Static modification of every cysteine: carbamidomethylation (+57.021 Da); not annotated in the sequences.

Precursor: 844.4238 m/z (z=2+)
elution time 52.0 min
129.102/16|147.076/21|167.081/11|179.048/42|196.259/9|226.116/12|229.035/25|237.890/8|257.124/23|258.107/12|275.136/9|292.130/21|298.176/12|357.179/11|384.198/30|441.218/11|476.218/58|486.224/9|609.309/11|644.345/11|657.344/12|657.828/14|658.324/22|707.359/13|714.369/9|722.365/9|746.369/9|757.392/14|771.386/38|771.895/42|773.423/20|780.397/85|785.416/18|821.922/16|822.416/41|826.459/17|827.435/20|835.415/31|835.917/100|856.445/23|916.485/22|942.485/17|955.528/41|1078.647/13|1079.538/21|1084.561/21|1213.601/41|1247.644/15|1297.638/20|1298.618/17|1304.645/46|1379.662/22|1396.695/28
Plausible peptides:
1. (ac)-ANRGPAYGLSREVQQ | 0.90
Modifications: acetylation on the N-terminus | Molecular formula: C71H114N24O24 | Calculated mass: 1686.8438 Da | Mass error: -6.4 ppm | Intensity explained: 45% | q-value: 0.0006 | From protein: Transgelin-2 (TAGLN2, P37802)
Peaks accounted for: 835.917 = p-17^2+ | 1304.645 = y12 | 771.386 = b14^2+ | 835.415 = p-18^2+ | 384.198 = b3 | 1396.695 = b13-17 | 257.124 = y2-18 | 916.485 = y8 | 658.324 = b12^2+ iso1 | 147.076 = y1 | 1079.538 = y9 | 1297.638 = b12-17 | 942.485 = b9 | 1247.644 = y11 | 657.828 = b12^2+ | 707.359 = b13^2+ | 258.107 = y2-17 | 226.116 = internal GPA | 357.179 = y3-17 | 609.309 = b6 | 441.218 = b4 | 722.365 = y13-17^2+ | 275.136 = y2 | 746.369 = y6 | 486.224 = y4-17
Probably mixed in: KAVTEGAQAVEEPSIC [z=2] - 179.048 = y1 | 292.130 = y2 | 476.218 = y4 | 785.416 = b8 | 856.445 = b9 | 1084.561 = b11 | 1213.601 = b12

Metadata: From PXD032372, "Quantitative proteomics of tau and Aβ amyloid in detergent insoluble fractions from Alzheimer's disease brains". The sample under study is from Homo sapiens. Sample conditions: material: frontal cortex; clinical group: Alzheimer's disease. Protein cleavage by Lys-N. Fragmentation: HCD; instrument: Orbitrap Eclipse.